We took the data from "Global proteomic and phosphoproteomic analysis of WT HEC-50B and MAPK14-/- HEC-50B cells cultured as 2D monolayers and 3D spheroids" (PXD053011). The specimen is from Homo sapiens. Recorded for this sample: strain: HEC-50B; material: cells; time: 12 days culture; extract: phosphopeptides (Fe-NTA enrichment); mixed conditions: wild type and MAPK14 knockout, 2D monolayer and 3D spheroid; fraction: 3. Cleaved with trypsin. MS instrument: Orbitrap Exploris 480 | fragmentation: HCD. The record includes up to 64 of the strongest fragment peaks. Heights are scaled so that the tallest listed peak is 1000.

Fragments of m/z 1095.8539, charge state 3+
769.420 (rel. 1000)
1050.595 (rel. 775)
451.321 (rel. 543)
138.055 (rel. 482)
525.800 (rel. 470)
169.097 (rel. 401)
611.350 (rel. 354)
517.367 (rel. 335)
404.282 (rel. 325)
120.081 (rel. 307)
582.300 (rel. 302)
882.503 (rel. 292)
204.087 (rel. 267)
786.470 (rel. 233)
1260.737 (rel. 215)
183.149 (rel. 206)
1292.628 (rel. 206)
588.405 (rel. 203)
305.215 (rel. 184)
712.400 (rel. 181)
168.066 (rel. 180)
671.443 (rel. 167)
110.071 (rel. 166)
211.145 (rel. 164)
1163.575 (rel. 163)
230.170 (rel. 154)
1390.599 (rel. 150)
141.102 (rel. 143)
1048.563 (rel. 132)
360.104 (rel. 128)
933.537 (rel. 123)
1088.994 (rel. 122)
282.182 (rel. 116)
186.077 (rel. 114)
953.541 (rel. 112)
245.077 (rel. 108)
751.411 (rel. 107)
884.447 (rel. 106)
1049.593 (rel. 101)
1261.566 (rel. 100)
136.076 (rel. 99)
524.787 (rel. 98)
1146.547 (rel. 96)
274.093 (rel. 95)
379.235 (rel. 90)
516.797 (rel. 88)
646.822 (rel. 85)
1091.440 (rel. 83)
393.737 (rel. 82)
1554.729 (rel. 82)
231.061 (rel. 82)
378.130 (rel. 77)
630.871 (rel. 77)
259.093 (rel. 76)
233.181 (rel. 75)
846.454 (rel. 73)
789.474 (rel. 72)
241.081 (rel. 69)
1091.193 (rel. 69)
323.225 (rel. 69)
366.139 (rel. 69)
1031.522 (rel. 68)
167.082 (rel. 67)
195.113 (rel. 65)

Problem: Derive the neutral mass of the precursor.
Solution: 3284.540 Da, i.e. (m/z − 1.00728) × 3.

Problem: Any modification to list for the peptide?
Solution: Yes, the following: a TMTpro tag on the N-terminus, phosphorylation on T4, carbamidomethylation on C22 and a TMTpro tag on K23.

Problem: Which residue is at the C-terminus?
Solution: Lysine, K.

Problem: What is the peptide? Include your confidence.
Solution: [+304.2071]-VLAT[+79.9663]DFDDEFDDEEPLPAIGTC[+57.0215]K[+304.2071], probability 0.99

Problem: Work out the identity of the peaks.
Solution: 120.08 (immonium F), 141.10 (PA-CO internal), 169.10 (PA internal), 183.15 (PL-CO internal), 211.15 (PL internal), 231.06 (DD internal), 241.08 (EE-H2O internal), 245.08 (DE internal), 259.09 (EE internal), 282.18 (LPA internal), 305.22 (cleaved tag), 360.10 (DDE internal), 378.13 (DFD internal), 379.24 (PLPA internal), 404.28 (b1+), 451.32 (y1+), 516.80 (y7-H2O++), 517.37 (b2+), 525.80 (y7++), 588.41 (b3+), 611.35 (y2+), 630.87 (y9++), 671.44 (b4-H3PO4+), 712.40 (y3+), 751.41 (b4-H2O+), 769.42 (b4+), 786.47 (b5-H3PO4+), 882.50 (y5+), 884.45 (b5+), 933.54 (b6-H3PO4+), 953.54 (y6+), 1031.52 (b6+), 1048.56 (b7-H3PO4+), 1050.60 (y7+), 1146.55 (b7+), 1260.74 (y9+), 1261.57 (b8+), 1292.63 (b9-H3PO4+), 1390.60 (b9+), 1554.73 (b11-H3PO4+)

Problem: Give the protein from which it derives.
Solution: Formin-binding protein 1 (FNBP1, Q96RU3), residues 534 to 556.

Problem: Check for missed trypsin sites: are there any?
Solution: None were missed.

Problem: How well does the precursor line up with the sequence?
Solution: The calculated m/z equals 1095.8517; accordingly, the error equals +2.0 ppm.